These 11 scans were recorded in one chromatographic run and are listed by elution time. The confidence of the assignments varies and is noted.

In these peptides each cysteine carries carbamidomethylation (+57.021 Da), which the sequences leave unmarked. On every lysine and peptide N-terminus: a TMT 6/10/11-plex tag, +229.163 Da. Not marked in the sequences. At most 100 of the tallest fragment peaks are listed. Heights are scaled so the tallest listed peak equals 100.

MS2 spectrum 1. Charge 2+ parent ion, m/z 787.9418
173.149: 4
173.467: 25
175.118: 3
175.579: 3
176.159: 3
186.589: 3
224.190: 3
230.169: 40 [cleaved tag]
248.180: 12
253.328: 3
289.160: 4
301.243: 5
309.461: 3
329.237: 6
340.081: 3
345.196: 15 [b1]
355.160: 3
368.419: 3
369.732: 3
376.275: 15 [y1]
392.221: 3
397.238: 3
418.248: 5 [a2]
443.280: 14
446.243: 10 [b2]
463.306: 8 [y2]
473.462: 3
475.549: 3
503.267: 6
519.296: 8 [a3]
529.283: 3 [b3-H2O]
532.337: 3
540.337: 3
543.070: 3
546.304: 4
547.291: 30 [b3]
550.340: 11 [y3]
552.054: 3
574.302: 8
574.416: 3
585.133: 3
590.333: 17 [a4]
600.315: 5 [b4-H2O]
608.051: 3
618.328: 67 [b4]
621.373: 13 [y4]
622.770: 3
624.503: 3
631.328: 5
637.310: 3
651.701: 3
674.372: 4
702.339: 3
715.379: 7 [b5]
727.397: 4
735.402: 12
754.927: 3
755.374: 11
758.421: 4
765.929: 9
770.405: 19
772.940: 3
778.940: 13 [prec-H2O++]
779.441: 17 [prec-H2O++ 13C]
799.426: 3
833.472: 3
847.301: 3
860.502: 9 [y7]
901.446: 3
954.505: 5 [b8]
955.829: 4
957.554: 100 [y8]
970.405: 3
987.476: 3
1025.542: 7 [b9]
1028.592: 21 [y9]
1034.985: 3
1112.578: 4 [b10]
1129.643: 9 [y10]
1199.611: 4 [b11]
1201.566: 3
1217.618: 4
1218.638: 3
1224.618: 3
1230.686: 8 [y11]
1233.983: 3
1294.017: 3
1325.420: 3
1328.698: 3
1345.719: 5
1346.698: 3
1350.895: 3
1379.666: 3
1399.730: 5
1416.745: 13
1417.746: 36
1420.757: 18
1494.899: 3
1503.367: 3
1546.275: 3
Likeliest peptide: DTTAPAPAASSK - 99%

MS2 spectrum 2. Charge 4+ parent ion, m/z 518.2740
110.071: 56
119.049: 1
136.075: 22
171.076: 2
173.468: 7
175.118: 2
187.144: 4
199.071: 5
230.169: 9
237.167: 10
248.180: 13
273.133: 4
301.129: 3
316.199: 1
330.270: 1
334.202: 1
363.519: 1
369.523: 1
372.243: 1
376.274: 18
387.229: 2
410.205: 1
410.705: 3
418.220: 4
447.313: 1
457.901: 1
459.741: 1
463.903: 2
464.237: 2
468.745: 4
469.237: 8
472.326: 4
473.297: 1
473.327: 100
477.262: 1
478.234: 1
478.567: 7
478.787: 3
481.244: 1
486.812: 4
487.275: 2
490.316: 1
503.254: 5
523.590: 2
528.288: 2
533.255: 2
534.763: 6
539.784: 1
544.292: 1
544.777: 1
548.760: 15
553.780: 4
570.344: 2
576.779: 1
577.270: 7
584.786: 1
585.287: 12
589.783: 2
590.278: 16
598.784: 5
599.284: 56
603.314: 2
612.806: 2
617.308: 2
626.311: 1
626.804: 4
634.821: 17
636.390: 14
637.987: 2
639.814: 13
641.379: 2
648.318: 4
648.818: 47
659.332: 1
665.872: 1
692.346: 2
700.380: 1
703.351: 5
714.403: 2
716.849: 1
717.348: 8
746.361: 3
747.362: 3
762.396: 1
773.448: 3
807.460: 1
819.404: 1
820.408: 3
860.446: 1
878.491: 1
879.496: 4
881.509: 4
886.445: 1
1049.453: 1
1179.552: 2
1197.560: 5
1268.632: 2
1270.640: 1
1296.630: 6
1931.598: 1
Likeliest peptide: unknown

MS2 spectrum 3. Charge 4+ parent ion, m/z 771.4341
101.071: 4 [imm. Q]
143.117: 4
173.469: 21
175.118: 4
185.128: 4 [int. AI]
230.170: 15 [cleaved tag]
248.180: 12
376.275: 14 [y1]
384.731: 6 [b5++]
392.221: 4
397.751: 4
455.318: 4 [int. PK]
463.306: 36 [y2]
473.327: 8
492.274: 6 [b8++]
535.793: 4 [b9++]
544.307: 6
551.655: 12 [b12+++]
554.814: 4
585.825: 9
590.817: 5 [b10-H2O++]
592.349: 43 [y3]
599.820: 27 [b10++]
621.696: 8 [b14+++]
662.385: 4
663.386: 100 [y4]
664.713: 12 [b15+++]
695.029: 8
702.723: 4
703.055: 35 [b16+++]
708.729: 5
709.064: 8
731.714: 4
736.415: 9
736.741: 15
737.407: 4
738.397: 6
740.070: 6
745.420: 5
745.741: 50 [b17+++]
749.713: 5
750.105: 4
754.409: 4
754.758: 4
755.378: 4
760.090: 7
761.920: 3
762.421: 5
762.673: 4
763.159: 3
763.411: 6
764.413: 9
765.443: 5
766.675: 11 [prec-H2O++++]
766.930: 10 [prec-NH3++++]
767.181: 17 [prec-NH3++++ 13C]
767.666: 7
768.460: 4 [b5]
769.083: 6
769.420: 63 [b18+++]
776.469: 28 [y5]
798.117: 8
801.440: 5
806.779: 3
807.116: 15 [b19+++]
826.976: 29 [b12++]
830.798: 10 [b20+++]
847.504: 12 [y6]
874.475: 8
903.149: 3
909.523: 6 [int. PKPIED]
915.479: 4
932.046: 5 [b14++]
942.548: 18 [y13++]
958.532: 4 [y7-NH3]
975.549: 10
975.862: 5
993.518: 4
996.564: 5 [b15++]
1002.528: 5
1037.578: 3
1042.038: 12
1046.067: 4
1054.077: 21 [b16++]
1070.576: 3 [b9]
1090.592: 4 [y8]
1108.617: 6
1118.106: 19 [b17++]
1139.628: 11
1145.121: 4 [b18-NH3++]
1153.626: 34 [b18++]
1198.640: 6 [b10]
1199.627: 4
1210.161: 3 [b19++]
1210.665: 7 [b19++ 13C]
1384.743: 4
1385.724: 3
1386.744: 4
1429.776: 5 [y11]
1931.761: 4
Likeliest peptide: RVPGESGASQPKPIEDQAIAESK isolated at M+1 - 99%

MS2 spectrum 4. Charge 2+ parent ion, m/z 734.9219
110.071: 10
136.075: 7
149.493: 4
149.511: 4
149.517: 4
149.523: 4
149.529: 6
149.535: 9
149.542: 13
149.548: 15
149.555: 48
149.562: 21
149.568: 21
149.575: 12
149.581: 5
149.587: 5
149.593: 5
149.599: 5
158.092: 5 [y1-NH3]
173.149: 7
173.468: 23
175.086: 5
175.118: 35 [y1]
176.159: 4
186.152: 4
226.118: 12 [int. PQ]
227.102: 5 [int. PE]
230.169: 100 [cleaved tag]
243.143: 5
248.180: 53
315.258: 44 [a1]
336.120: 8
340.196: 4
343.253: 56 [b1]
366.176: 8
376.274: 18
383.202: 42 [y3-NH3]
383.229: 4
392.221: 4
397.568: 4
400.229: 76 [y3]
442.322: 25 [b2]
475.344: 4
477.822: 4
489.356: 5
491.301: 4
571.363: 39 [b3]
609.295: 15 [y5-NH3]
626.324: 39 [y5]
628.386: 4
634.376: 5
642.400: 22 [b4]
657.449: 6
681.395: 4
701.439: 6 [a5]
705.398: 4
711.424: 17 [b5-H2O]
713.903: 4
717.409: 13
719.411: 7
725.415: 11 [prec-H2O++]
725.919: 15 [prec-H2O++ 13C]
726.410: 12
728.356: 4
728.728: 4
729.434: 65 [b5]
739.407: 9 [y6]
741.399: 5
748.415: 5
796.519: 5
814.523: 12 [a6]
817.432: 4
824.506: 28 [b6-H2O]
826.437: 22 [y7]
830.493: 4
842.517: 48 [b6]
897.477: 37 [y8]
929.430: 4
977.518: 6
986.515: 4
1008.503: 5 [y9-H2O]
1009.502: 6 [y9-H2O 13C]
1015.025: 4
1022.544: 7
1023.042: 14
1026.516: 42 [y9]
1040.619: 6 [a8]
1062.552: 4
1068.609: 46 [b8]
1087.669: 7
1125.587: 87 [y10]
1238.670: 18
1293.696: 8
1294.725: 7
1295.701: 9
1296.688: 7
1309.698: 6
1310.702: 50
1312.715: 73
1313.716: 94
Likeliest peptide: IVEASIPEPQR isolated at M+1 - 99%

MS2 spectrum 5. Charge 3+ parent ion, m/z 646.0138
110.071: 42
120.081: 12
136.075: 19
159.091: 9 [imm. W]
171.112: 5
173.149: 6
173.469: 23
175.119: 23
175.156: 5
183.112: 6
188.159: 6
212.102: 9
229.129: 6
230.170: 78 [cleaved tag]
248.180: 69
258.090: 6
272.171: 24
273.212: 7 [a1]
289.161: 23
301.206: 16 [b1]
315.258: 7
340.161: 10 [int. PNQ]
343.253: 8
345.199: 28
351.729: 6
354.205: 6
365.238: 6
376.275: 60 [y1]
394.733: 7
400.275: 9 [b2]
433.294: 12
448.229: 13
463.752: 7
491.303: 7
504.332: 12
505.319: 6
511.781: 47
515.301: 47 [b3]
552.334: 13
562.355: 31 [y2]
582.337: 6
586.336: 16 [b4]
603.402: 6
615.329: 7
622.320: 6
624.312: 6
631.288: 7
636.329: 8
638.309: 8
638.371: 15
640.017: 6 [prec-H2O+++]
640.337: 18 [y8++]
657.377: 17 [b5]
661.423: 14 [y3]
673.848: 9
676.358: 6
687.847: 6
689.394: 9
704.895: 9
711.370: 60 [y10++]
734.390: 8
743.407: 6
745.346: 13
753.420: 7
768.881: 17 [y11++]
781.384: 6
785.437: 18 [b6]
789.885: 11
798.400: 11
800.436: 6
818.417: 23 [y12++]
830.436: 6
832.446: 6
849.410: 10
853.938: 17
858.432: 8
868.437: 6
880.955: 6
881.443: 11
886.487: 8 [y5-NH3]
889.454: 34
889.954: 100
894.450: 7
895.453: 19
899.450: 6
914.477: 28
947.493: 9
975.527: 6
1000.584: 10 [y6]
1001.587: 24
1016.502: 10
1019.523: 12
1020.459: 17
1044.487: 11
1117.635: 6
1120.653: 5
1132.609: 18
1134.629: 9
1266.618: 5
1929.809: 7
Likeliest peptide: AVDAAQEPNQVWK, carrying a sodium ion in place of a proton (+21.982 Da) at an undetermined site - 90%

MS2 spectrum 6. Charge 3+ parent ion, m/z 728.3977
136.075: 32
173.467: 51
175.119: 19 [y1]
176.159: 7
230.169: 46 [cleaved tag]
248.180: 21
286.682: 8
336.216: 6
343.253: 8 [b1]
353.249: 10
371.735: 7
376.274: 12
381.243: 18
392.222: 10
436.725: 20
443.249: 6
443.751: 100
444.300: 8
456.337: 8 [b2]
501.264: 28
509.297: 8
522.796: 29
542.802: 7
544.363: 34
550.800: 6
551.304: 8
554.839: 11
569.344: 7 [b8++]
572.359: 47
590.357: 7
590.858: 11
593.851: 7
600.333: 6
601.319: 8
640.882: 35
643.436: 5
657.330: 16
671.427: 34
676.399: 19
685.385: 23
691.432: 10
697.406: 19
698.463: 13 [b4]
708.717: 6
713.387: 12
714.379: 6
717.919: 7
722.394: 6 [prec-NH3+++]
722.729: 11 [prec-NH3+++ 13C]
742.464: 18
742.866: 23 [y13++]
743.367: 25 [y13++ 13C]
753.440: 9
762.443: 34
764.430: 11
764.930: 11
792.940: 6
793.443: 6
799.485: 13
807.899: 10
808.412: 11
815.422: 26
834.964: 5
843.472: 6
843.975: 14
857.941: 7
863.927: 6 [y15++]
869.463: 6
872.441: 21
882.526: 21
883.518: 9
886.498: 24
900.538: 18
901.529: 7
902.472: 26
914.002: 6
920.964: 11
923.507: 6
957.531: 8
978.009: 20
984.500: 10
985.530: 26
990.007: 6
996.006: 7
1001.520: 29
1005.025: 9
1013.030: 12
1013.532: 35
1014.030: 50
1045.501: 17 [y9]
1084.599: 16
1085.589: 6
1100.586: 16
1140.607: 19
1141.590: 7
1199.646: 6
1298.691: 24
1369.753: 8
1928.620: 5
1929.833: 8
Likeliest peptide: LLIEGPERPSPCLTSQR isolated at M+1 - 55% or none of these - 45%

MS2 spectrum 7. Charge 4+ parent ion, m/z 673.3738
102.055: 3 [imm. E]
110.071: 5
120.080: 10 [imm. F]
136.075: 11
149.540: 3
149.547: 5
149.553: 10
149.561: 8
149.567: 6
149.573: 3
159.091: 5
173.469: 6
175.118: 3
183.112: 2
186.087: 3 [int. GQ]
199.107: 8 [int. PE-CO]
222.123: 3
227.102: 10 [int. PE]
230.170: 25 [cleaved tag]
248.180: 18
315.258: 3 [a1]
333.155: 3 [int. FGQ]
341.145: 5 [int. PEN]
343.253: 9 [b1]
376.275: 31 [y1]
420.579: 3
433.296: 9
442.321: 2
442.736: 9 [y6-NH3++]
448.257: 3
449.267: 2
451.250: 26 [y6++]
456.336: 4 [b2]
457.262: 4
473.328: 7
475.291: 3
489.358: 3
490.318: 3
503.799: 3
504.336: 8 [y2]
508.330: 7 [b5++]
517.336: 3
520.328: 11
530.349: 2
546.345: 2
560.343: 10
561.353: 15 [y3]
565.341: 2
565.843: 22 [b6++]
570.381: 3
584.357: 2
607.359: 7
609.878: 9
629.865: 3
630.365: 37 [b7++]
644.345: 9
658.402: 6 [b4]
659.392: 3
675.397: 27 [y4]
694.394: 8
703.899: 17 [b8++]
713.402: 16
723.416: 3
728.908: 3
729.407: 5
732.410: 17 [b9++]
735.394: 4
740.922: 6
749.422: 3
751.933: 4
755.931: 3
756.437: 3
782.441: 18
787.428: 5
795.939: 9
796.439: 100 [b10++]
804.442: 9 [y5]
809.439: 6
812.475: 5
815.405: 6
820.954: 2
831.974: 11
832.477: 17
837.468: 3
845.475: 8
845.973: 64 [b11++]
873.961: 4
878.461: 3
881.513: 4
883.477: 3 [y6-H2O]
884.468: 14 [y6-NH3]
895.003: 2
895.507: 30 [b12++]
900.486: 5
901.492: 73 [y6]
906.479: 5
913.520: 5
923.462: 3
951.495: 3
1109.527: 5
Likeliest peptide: IISDKN[+0.9840]EFGQVVPENGQK - 90%

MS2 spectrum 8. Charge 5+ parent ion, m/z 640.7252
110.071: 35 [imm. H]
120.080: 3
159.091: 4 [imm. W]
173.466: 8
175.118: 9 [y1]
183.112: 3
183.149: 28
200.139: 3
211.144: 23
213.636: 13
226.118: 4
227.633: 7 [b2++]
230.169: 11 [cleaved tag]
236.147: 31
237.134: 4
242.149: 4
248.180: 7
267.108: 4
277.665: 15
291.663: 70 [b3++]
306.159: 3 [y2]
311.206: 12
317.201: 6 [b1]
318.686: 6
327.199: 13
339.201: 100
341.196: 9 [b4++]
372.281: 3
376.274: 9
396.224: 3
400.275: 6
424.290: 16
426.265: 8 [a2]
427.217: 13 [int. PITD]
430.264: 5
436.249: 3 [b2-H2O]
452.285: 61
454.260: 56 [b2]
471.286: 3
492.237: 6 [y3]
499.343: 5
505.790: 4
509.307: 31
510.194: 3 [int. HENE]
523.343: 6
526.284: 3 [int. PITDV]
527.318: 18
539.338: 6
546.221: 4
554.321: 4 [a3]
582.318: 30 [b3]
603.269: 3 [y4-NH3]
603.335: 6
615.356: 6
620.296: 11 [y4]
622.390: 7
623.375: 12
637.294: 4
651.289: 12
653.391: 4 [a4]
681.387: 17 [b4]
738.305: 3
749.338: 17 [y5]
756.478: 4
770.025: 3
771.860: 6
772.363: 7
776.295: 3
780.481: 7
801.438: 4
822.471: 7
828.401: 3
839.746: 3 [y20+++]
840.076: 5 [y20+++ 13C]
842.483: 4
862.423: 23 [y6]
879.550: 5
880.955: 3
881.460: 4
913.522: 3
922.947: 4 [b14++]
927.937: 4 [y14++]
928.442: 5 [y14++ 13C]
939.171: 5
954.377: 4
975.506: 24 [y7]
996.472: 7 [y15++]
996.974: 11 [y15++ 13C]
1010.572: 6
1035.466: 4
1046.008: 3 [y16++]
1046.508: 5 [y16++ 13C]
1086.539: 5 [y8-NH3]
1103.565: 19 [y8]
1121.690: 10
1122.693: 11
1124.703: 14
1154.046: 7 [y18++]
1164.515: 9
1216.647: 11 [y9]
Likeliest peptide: SHQVPITDVHENEEHLQLLEQWMR isolated at M+2 - 99%

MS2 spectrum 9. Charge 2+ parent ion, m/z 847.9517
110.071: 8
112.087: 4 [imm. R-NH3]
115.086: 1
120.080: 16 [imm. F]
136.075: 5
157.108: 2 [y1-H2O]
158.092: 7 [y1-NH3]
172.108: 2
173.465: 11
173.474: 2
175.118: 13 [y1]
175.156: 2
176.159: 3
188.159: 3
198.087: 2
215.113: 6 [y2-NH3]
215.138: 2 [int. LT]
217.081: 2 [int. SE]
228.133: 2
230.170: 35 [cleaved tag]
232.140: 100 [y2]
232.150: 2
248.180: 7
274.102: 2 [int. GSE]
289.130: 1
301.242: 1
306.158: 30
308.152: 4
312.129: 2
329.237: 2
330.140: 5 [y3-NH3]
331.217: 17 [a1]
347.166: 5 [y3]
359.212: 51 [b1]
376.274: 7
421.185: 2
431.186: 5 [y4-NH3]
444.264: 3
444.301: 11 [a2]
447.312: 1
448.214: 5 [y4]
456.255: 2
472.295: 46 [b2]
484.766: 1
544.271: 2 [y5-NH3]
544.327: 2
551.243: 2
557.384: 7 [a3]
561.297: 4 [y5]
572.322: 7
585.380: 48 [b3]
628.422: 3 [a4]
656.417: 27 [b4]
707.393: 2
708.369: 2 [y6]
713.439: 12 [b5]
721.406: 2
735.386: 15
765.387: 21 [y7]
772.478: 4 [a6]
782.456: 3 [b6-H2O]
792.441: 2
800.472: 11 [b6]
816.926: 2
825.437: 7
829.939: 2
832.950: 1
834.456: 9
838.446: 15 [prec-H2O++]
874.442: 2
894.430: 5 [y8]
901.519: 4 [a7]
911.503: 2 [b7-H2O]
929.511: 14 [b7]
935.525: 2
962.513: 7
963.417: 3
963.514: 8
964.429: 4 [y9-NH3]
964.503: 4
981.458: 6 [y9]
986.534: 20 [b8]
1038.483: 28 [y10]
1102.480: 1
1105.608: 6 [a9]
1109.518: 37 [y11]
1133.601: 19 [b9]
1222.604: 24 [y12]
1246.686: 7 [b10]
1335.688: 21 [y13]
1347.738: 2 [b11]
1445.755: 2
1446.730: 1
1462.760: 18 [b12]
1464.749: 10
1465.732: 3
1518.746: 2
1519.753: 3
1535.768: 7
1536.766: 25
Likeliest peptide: ELLAGSEGFLTDGR isolated at M+1 - 99%

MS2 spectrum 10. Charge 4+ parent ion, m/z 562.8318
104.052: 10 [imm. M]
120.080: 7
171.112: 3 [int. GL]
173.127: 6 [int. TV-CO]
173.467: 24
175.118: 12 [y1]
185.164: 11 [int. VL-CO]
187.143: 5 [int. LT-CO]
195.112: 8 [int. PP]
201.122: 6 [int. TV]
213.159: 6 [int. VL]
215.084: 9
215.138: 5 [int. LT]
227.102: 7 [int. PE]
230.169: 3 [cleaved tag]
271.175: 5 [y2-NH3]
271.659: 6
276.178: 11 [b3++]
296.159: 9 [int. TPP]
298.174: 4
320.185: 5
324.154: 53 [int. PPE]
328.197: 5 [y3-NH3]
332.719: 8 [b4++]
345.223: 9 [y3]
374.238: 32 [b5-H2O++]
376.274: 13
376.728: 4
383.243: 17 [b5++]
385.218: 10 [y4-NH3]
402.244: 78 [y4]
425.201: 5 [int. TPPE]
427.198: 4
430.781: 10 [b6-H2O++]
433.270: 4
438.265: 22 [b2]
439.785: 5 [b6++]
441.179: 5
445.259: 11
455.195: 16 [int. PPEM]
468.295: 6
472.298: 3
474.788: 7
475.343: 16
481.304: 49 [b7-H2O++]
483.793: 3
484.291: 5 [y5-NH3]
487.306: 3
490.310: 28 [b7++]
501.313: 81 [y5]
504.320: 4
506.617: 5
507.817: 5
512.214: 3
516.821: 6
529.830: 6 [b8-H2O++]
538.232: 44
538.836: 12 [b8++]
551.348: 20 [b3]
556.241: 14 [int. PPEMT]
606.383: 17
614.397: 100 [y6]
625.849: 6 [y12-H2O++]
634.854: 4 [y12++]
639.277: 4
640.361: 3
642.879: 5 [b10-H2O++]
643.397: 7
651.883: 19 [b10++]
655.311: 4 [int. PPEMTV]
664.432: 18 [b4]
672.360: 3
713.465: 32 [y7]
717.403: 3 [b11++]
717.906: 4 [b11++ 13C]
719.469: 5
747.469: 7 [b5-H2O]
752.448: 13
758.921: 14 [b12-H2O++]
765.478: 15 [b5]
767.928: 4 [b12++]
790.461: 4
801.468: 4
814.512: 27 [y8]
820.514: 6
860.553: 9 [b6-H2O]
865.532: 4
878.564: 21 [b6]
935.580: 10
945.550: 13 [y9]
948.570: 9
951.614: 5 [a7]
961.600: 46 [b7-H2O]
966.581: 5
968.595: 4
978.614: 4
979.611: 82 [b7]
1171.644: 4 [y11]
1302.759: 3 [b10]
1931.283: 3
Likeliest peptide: AHLLTLTPPEMTVLVGGLR isolated at M+1 - 99%

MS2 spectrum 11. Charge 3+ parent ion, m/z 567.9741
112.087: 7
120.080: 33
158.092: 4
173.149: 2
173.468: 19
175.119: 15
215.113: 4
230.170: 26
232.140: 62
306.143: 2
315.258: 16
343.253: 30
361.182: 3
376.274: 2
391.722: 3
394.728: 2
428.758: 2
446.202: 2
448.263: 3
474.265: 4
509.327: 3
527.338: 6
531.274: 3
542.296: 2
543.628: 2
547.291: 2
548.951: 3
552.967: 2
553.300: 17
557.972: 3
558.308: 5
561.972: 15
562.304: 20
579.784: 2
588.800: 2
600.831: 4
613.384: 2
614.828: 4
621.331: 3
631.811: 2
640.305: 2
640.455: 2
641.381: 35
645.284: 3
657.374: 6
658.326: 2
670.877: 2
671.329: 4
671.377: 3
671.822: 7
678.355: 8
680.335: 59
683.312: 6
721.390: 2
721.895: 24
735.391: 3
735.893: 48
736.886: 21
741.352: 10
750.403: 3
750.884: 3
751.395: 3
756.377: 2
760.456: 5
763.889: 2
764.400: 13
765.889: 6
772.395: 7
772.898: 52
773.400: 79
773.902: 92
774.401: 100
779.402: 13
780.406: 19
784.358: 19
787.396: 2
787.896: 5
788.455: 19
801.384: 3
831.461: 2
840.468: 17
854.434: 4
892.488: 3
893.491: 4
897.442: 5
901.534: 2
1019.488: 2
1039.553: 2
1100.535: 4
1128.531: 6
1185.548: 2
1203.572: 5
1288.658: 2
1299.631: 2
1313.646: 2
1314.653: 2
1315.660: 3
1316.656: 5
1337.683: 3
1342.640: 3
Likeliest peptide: not identified

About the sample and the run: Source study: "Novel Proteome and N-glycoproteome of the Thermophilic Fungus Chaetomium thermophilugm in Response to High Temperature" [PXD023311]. Sample origin: Thermochaetoides thermophila. Sample conditions: strain: CGMCC 3.17990; material: mycelium; medium: CCM medium; time: 3 days growth; temperature: 30, 50 and 55 °C mixed in one TMT set; fraction: 14. The proteins were cleaved with trypsin. MS2 spectra: HCD, acquired on Q Exactive Plus.